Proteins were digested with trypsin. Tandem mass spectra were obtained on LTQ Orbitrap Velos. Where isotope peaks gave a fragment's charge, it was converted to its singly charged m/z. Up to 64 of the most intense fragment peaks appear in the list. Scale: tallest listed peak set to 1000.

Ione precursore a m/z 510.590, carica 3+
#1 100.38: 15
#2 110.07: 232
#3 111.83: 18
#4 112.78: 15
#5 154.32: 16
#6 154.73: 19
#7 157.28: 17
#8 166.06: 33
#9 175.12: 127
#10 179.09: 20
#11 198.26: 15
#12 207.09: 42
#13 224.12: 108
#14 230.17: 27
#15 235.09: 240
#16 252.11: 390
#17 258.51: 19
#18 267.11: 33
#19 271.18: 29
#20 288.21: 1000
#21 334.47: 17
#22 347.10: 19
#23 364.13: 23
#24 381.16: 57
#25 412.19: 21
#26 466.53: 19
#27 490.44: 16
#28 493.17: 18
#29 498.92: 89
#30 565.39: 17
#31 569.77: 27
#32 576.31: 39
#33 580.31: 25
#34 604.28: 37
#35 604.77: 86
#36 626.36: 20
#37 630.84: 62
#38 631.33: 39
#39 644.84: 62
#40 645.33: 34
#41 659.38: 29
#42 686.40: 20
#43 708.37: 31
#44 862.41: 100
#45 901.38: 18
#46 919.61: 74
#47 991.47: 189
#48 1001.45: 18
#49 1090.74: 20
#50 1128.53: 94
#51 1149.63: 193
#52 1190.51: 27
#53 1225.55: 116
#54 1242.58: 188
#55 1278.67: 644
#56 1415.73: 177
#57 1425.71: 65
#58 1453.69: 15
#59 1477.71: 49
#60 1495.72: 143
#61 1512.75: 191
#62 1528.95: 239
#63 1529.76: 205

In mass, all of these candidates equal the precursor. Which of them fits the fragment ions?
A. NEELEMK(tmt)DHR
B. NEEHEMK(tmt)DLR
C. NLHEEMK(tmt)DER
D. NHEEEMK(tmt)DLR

D. The number of matched b and y ions is 3 for A, 5 for B, 3 for C and 9 for D.

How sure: firm
Peak identities:
mz,ion
110.07,imm H
175.12,y1
224.12,a2
230.17,cleaved tag
235.09,b2-NH3
252.11,b2
267.11,int. HE
271.18,y2-NH3
288.21,y2
364.13,b3-NH3
381.16,b3
630.84,y8-H2O(2+)
631.33,y8-NH3(2+)
708.37,y9(2+)
1149.63,y7
1225.55,b8-NH3
1242.58,b8
1278.67,y8
1415.73,y9